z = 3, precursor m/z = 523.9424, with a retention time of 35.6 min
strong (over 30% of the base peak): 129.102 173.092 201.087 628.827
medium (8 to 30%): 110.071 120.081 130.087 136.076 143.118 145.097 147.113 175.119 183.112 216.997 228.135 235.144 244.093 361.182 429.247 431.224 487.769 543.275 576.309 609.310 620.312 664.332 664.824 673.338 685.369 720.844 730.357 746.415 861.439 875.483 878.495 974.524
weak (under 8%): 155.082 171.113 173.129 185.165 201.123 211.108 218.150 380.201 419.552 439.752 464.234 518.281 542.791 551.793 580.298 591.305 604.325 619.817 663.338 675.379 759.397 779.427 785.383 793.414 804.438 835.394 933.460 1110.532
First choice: AEIPAREPLETSEK
ID confidence: probable
PTMs: none; Explained intensity: 40%; Cleavages seen: 6 of 13; Protein: Paired immunoglobulin-like type 2 receptor alpha (Pilra, Q2YFS3); Location: 230-243; Neutral mass: 1568.805 Da
Ions assigned: 129.102 y1-H2O; 130.087 y1-NH3; 147.113 y1; 173.092 a2; 201.087 b2; 419.552 y11+++; 464.234 y4; 580.298 y10++; 604.325 b11++; 619.817 y11-H2O++; 620.312 y11-NH3++; 628.827 y11++; 685.369 y12++

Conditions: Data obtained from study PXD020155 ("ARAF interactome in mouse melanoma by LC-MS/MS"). The sample derives from Mus musculus. Experimental condition: strain: NRAS-mutated mouse melanoma cells; material: cultured melanoma cells; medium: HAM F-12 with 10% fetal bovine serum; extract: anti-ARAF immunoprecipitation, on-bead tryptic digest. Protein cleavage by trypsin. Acquisition: HCD on Q Exactive HF-X.